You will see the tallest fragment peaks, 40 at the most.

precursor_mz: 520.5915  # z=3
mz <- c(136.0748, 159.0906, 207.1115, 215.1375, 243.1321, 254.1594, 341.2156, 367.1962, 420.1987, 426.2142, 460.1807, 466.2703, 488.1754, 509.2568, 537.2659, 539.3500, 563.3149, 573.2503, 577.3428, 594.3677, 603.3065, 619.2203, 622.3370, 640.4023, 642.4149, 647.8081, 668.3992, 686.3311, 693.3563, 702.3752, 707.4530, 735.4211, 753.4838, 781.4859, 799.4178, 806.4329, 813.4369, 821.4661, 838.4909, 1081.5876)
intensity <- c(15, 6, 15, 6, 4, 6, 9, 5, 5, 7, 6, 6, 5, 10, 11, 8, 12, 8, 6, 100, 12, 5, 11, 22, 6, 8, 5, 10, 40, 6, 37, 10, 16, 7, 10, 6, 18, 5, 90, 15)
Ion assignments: 341.22 y(3) +PPK | 594.37 y(5) +PR | 707.45 y(6) +I | 838.49 y(7) +M | 1081.59 y(9) +GW | 577.34 y(5)-17 | 821.47 y(7)-17 | 207.11 a(2) | 254.16 internal PR | 488.18 internal DEGW | 136.07 immonium Y | 159.09 immonium W
Proposed peptide: AYDEGWMIPRPPK
Confidence: strong, 90%
Mods: none
Formula: C72H106N18O19S
Calculated monoisotopic mass: 1558.7602 Da
Stretches of unproven order: A1-E4, G5-W6, P9-R10, P11-K13

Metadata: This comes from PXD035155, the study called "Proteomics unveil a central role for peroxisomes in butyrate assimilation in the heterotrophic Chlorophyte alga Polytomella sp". Biological source: Polytomella sp. SAG 198.80. Conditions of this sample: strain: SAG 198.80; material: cells; medium: HAP medium with acetate (1 gC/L); time: exponential growth phase. Digestion of the proteins employed trypsin. Run on Q Exactive HF.